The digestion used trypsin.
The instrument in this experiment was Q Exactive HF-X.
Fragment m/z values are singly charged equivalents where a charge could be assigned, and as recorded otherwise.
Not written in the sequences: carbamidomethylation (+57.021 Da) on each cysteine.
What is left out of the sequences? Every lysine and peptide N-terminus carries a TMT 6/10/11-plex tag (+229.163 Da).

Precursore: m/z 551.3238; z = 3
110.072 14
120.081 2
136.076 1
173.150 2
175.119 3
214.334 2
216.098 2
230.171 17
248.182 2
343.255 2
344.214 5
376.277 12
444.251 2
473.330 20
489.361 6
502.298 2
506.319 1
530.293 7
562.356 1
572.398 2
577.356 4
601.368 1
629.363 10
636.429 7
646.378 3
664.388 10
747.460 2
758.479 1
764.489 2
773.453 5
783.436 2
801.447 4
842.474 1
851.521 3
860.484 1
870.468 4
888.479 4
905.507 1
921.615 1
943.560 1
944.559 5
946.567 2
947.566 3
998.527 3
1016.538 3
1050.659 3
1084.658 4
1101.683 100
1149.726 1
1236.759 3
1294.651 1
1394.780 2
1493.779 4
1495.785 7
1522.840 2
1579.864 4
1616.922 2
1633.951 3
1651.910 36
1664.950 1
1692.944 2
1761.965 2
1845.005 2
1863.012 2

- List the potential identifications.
  LYASHSQFIK
ID confidence: near certain

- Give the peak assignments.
  376.277: y1, 489.361: y2, 636.429: y3, 764.489: y4, 851.521: y5, 343.255: b1, 506.319: b2, 577.356: b3, 664.388: b4, 801.447: b5, 888.479: b6, 1016.538: b7, 747.460: y4-NH3, 646.378: b4-H2O, 783.436: b5-H2O, 870.468: b6-H2O, 998.527: b7-H2O, 773.453: a5, 860.484: a6, 110.072: imm. H, 120.081: imm. F, 136.076: imm. Y, 230.171: tag ion

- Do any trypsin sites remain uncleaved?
  None.

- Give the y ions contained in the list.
  y1, y2, y3, y4 and y5.